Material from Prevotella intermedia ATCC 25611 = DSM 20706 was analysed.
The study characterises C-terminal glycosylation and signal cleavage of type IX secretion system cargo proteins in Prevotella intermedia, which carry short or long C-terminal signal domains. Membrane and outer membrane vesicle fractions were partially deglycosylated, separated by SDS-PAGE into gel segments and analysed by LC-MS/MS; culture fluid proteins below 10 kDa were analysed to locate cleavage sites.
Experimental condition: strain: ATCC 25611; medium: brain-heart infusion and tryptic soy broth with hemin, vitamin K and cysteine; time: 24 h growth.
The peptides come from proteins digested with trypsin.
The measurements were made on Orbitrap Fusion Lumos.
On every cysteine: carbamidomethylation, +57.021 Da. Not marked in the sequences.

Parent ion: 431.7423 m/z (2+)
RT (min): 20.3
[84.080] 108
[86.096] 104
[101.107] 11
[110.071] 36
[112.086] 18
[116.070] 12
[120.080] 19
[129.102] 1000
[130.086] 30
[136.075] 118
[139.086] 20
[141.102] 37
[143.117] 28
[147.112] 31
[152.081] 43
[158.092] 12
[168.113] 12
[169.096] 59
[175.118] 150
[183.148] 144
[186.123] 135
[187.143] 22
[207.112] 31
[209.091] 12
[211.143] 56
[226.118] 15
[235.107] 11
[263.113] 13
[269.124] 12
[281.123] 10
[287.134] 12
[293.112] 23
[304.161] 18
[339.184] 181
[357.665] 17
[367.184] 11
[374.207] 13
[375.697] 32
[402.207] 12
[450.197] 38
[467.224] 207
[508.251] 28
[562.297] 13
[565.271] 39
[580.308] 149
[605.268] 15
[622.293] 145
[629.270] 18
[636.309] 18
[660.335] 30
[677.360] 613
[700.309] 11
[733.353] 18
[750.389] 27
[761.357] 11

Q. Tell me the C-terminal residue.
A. Arginine, i.e. R.

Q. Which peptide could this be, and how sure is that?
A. GKPIYER
Assignment confidence: very strong

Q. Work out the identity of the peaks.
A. {"y1+": 175.12, "y2+": 304.16, "y3+": 467.22, "y4+": 580.31, "y5+": 677.36, "y5++": 339.18, "b2+": 186.12, "y1-NH3+": 158.09, "y2-NH3+": 287.13, "y3-NH3+": 450.20, "y4-H2O+": 562.30, "y5-NH3+": 660.34, "b2-H2O+": 168.11, "b2-NH3+": 169.10, "int PI-CO": 183.15, "int PI": 211.14, "int YE": 293.11, "int PIY": 374.21, "imm K-NH3": 84.08, "imm L/I": 86.10, "imm K": 101.11, "imm R-NH3": 112.09, "imm Y": 136.08}